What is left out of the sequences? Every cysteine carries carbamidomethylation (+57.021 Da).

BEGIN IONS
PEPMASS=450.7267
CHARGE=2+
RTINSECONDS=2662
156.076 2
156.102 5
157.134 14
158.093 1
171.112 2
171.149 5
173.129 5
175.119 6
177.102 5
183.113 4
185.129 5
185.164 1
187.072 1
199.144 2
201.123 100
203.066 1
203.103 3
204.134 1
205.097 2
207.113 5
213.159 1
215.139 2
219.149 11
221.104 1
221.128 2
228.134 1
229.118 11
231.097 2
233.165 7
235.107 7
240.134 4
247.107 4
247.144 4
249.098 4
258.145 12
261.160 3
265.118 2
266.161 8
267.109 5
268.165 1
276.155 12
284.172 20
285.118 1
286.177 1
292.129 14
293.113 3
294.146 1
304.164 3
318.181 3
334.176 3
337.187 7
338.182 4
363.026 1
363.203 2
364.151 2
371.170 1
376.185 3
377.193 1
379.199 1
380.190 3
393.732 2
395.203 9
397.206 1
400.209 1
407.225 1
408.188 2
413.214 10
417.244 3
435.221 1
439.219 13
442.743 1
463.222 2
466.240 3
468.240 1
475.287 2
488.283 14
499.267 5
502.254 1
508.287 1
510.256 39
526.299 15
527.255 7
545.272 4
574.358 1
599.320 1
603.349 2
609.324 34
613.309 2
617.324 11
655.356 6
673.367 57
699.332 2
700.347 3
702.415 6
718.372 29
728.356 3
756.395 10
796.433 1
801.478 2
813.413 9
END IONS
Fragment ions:
ion	m/z
y2-H2O+	258.145
y2+	276.155
b3+	292.129
GFV internal	304.164
FVA internal	318.181
VAY internal	334.176
AYE internal	364.151
y3+	439.219
VAYE internal	463.222
y4+	510.256
y5+	609.324
y6+	756.395
y7+	813.413
Sequence: SGFVAYEK [firm]
Formula: C42H61N9O13; Monoisotopic mass: 899.4389 Da; Precursor error: -0.0 ppm; Explained intensity: 23%; Backbone bonds with an ion: 6 of 7; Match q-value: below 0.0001; Protein match: ATP-dependent 6-phosphofructokinase (pfkA, O67605); Protein positions: 284-291; Species: Aquifex aeolicus; Measured neutral mass: 899.439 Da
Looks chimeric with: DIFIEHK (2+), giving b2+ 229.118, y2+ 284.172, b3+ 376.185, y3+ 413.214, y4+ 526.299, y5+ 673.367

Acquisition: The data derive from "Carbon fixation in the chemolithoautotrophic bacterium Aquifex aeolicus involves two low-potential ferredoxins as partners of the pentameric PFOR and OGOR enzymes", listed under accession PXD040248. Species of origin: Aquifex aeolicus. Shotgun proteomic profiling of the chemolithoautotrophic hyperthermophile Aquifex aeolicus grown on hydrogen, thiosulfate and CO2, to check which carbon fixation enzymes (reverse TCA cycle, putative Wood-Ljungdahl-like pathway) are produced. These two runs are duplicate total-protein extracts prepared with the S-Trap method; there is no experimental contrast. Conditions of this sample: strain: VF5; material: cells; medium: SME mineral medium with thiosulfate under H2/CO2; time: late exponential phase; extract: total protein extract (5% SDS), S-Trap digestion. The enzyme used for digestion was trypsin. Peptides were fragmented with HCD and the spectra were recorded on Q Exactive.